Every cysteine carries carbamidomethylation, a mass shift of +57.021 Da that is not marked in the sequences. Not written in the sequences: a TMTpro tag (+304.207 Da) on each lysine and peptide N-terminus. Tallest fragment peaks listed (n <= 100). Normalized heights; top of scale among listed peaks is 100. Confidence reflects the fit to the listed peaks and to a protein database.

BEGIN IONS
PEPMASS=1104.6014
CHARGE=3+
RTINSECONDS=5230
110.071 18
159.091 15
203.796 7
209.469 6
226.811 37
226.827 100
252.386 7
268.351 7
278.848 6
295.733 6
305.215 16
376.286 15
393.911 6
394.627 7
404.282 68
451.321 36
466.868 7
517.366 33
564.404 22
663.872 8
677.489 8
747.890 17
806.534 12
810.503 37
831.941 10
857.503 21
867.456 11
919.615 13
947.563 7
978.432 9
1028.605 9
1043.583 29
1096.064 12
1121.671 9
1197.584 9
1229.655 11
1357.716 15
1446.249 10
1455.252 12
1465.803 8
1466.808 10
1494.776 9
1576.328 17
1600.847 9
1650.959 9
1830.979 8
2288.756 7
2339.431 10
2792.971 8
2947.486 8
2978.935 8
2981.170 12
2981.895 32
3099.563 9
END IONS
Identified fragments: imm. H at 110.071, imm. W at 159.091, whole tag at 305.215, a1 at 376.286, b1 at 404.282, y1 at 451.321, b2 at 517.366, y2 at 564.404, y3 at 677.489, b9(2+) at 747.890, y4 at 806.534, b11(2+) at 831.941, b5 at 857.503, b12(2+) at 867.456, y5 at 919.615, b6 at 1043.583, b17(2+) at 1096.064, y7 at 1121.671, b7 at 1229.655, b8 at 1357.716, y23-NH3(2+) at 1446.249, y11 at 1465.803, y11 M+1 at 1466.808, b9 at 1494.776
Suggested sequence: VLPENWWQHPAALGATDSDIEIIK 0.99
Formula: C140[13C]14H237N33[15N]4O43 | Precursor mass error: -0.7 ppm | Share of listed intensity explained: 50% | Residues whose order the peaks leave open: P3-N5, P10-A11, G14-D17, S18-D19

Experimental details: Protease used: trypsin. The instrument used was Orbitrap Fusion Lumos.